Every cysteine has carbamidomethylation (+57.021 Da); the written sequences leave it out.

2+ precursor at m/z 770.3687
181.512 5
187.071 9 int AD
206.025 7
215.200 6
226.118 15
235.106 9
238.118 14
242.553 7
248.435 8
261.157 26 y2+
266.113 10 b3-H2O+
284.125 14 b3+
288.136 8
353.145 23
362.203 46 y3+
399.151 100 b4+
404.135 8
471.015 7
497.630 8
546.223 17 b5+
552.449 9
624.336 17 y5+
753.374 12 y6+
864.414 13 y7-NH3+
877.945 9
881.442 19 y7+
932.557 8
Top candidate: (pyro)-QTADFLQEYVTNK 0.99
Molecular formula: C69H102N16O24; Monoisotopic mass: 1538.7253 Da; Mass error: -1.6 ppm; Cleavages seen: 8 of 12; From protein: A-kinase anchor protein 8-like (AKAP8L, Q9ULX6); Residues: 427-439; Order not shown by the fragments: Q1-A3, Y9-V10, N12-K13

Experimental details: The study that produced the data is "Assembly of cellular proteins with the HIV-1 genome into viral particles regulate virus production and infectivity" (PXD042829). Sample from Homo sapiens. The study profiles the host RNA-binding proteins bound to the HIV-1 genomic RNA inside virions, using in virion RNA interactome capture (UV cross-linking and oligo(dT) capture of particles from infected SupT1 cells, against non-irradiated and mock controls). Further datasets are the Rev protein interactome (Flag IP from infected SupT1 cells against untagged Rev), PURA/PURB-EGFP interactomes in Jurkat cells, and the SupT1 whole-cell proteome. Sample conditions: strain: Jurkat Flp-In T-REx; material: GFP-trap immunoprecipitate from cell lysate. Enzyme used for proteolysis: trypsin. Mass spectrometer used: Q Exactive. Where isotope peaks gave a fragment's charge, it was converted to its singly charged m/z.